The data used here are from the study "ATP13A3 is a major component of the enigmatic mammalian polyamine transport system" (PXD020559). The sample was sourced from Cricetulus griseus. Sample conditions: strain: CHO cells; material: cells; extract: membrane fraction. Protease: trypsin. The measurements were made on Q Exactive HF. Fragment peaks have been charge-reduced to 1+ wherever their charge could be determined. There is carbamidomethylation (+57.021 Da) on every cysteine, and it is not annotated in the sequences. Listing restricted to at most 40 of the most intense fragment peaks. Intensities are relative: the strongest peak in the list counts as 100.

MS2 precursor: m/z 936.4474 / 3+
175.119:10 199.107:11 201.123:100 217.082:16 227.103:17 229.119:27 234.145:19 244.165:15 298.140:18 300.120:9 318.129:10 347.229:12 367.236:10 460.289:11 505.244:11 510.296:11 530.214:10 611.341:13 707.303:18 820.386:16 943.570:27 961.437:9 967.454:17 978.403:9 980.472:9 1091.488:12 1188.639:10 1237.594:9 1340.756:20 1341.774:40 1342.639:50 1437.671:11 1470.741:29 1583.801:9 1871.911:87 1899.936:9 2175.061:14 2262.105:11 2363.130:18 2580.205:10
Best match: DLSETSFQNAMLKPMCETLTYISK [99%]
Modifications: only the fixed ones | Chemical formula: C121H195N29O41S3 | Monoisotopic mass: 2806.3227 Da | Intensity explained: 50% | Residues whose order the peaks leave open: D1-L2, S3-E4, F7-Q8, N9-M11, P14-L19, S23-K24
What each peak is:
- a2, 201.123
- SE internal, 217.082
- b2, 229.119
- y2, 234.145
- b3-H2O, 298.140
- SET-H2O internal, 300.120
- SET internal, 318.129
- y3, 347.229
- y4, 510.296
- y5, 611.341
- y21-H2O 2+, 1237.594
- y11, 1342.639
- y12, 1470.741
- y13, 1583.801
- y16, 1899.936
- y18, 2175.061
- y19, 2262.105
- y20, 2363.130